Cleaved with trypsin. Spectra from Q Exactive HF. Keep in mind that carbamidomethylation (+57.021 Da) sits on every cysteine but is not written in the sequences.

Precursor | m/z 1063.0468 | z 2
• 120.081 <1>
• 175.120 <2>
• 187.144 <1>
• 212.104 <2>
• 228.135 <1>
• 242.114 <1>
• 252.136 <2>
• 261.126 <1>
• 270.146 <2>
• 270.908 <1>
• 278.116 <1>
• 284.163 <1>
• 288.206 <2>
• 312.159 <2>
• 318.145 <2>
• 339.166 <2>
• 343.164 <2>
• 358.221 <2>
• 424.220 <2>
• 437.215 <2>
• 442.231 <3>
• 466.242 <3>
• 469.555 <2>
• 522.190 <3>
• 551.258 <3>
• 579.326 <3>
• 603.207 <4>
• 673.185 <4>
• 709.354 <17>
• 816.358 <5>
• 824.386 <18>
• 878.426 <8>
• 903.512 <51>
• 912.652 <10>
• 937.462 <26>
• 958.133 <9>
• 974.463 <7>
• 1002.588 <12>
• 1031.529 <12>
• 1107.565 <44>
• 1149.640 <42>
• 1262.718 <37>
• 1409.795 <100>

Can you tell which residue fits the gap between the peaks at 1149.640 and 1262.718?
Gap: 113.078 | Match: leucine or isoleucine (L/I) | Residue mass: 113.084

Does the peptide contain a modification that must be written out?
Yes, it has oxidation on M1.

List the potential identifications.
M[Oxidation]PDENIFLFVPNLIGYAR - 99%

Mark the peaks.
1409.795,y12
903.512,y8
1149.640,y10
1262.718,y11
1002.588,y9
603.207,b5
579.326,y5
466.242,y4
175.120,y1
212.104,internal-PN
120.081,imm F
228.135,internal-NI

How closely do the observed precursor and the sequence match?
The calculated m/z comes out at 1063.0430, for an error of +3.6 ppm.

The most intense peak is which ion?
The annotation at m/z 1409.795 is y12, which stands for the last 12 residues (FLFVPNLIGYAR), charge 1+.

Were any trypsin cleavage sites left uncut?
The peptide contains none.